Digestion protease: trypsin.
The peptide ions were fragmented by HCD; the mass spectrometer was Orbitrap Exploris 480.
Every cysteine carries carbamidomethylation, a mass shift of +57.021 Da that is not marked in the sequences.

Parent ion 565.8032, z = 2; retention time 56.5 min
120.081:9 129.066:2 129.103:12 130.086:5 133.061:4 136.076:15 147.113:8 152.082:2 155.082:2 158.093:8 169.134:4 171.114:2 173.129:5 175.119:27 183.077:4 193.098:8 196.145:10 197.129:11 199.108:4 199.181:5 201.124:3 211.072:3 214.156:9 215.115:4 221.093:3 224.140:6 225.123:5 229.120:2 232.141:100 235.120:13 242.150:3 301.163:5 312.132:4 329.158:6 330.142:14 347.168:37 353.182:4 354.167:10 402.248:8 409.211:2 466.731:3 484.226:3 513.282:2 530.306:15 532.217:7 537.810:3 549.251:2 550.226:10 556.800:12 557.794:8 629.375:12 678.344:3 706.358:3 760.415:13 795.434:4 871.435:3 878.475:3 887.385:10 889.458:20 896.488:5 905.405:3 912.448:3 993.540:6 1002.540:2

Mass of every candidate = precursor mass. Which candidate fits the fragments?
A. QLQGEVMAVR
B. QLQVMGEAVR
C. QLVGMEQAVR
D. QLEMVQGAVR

QLEMVQGAVR, candidate D.

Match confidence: 99%
Peak labels:
m/z 175.12: y1
m/z 402.25: y4
m/z 530.31: y5
m/z 629.38: y6
m/z 760.42: y7
m/z 889.46: y8
m/z 1002.54: y9
m/z 242.15: b2
m/z 158.09: y1-17
m/z 513.28: y5-17
m/z 224.14: b2-18
m/z 225.12: b2-17
m/z 353.18: b3-18
m/z 354.17: b3-17
m/z 484.23: b4-18
m/z 214.16: a2
m/z 556.80: parent-18^2